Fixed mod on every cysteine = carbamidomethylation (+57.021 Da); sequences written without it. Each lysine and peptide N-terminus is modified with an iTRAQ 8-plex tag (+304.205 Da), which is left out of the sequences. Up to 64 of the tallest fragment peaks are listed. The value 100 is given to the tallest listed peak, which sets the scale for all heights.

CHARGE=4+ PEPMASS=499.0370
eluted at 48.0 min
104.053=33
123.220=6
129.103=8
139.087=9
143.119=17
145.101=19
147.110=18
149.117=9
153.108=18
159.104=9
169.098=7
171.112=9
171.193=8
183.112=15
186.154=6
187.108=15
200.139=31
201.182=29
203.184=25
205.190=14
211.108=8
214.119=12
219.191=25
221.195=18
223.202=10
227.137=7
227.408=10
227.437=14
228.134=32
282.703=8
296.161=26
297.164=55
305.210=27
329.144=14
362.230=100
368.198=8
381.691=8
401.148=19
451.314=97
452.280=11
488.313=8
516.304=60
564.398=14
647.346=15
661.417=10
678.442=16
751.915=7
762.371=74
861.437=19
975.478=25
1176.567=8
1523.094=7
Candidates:
- GPGMDVNLGGLNLK 99%
Monoisotopic mass: 1992.1288 Da
Error: -4.9 ppm
Matched intensity: 59%
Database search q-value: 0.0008
Species: Capra hircus
Observed mass: 1992.119 Da
Order not shown by the fragments: P2-G3, L8-L11
Marked peaks: [(104.05, "immonium M"), (143.12, "LG-CO internal"), (171.11, "LG internal"), (200.14, "NL-CO internal"), (214.12, "VN internal"), (228.13, "NL internal"), (282.70, "y2 2+"), (305.21, "tag ion"), (329.14, "DVN internal"), (362.23, "b1"), (401.15, "PGMD internal"), (451.31, "y1"), (488.31, "a3"), (516.30, "b3"), (564.40, "y2"), (647.35, "b4"), (661.42, "y3-NH3"), (678.44, "y3"), (762.37, "b5"), (861.44, "b6"), (975.48, "b7")]

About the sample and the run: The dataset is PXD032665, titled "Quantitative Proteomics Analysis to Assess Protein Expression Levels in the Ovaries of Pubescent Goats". Sample source (organism): Capra hircus. The sample: strain: Anhui white goat; material: ovary; itraq mix: prepubertal and pubertal ovaries. Proteins were digested with trypsin. Acquired on Q Exactive HF.